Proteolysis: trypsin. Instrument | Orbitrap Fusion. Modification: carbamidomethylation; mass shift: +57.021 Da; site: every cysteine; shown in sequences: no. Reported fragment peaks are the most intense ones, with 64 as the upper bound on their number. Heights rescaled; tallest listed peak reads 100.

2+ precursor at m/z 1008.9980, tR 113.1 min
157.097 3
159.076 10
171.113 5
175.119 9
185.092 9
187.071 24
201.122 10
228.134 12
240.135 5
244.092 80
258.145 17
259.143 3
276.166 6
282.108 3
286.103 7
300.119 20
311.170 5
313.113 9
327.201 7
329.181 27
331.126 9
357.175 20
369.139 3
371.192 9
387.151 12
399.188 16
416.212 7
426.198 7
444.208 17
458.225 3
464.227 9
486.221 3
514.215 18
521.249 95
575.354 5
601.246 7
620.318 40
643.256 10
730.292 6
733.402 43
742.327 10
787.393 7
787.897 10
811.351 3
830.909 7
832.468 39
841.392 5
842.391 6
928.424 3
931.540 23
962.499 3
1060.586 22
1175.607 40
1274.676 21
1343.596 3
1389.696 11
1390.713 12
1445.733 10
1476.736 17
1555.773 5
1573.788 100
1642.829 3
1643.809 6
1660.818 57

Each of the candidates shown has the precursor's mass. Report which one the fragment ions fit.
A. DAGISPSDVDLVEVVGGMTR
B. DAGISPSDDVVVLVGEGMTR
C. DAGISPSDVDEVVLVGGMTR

C. The counts of b and y ions that match are 19 for A, 15 for B and 22 for C.

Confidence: 99%
Peak annotations:
157.10,internal VG
159.08,a2
171.11,internal GI
175.12,y1
185.09,internal SP
187.07,b2
201.12,internal IS
240.14,internal GIS-H2O
244.09,b3
258.15,internal GIS
259.14,y2-NH3
276.17,y2
282.11,internal PSD-H2O
300.12,internal PSD
327.20,internal LVGG
329.18,a4
357.18,b4
387.15,internal SPSD
399.19,internal PSDV
416.21,a5
426.20,b5-H2O
444.21,b5
464.23,y4
514.22,internal PSDVD
521.25,y5
620.32,y6
643.26,internal PSDVDE
733.40,y7
787.39,y15²⁺
787.90,y15²⁺+i
830.91,y16²⁺
832.47,y8
842.39,b9
931.54,y9
1060.59,y10
1175.61,y11
1274.68,y12
1389.70,y13
1476.74,y14
1555.77,y15-H2O
1573.79,y15
1660.82,y16